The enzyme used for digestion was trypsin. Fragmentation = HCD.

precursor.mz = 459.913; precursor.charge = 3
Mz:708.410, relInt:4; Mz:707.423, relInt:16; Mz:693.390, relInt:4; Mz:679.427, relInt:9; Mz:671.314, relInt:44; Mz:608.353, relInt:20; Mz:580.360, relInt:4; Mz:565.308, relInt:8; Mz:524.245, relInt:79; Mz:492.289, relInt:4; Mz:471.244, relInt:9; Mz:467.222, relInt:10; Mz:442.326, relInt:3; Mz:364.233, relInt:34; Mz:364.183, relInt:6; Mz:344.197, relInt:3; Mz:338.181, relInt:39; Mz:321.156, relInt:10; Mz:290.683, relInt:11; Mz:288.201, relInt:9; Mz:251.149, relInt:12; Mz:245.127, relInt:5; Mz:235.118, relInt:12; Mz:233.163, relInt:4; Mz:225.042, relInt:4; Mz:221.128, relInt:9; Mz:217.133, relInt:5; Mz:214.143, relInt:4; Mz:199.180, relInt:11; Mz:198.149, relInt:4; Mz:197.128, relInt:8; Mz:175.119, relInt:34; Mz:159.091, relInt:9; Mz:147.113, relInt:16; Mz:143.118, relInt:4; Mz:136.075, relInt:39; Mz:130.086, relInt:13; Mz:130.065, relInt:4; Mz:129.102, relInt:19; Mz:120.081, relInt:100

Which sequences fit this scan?
LLHPFVFGQ[Deamidated]YR
Conf.: 99%

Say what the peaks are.
120.081,imm. F
524.245,y4
671.314,y5
338.181,y2
136.075,imm. Y
364.233,b3
175.119,y1
608.353,b5
707.423,b6
251.149,internal LH
235.118,internal HP
199.180,a2
321.156,y2-NH3
467.222,y3
679.427,a6
217.133,internal PF-CO
245.127,internal PF
580.360,a5
344.197,internal PFV

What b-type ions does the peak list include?
b3, b5 and b6.

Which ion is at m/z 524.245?
The ion observed at m/z 524.245 is y4. It represents the last 4 residues (GQYR), charge 1+.

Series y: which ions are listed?
y1, y2, y3, y4 and y5.